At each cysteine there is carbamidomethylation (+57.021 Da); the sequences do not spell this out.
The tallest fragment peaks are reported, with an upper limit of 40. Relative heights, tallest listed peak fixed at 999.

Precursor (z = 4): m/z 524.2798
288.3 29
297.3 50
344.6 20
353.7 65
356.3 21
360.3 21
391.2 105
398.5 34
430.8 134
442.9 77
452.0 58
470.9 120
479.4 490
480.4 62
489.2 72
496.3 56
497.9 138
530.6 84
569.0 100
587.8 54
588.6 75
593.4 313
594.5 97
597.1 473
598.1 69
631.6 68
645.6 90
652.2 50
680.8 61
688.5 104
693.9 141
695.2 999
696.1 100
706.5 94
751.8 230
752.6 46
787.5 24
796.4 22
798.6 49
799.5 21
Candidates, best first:
  KLLHSFHSELPVLSDSER [secure]
Chemical formula: C93H148N26O29
Error: -0.2 ppm
Explained intensity: 59%
Source protein: Nuclear pore complex protein Nup88 (NUP88, Q99567)
Protein positions: 642-659
Measured neutral mass: 2093.090 Da
Order not fixed by the main ion series: K1-L10, S16-R18
Marked peaks: y3 at 391.2, b11+++ at 430.8, y4-NH3 at 489.2, b14+++ at 530.6, b15+++ at 569.0, y5 at 593.4, y5 13C at 594.5, b10++ at 597.1, b11++ at 645.6, y6-H2O at 688.5, b12++ at 695.2, y6 at 706.5, b13++ at 751.8, y7-H2O at 787.5

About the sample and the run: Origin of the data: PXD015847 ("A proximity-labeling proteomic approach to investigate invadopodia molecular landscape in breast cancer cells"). This sample is of Homo sapiens origin. BioID proximity biotinylation was used to map the in-cell neighbours of the invadopodia protein Tks5 in MDA-MB-231 breast cancer cells seeded on gelatin. Biotinylated proteins captured from cells expressing full-length Tks5-BirA*, PX-domain-deleted Tks5-BirA* (short form, not localized to invadopodia) or BirA* alone were compared by label-free quantification, with biological duplicates each injected three times. Conditions of this sample: strain: MDA-MB-231; material: cells; extract: avidin pulldown of biotinylated proteins. Proteolytic enzyme: trypsin. Which instrument? LTQ Orbitrap Velos. Fragments were measured at unit resolution, so match them within 0.5 m/z.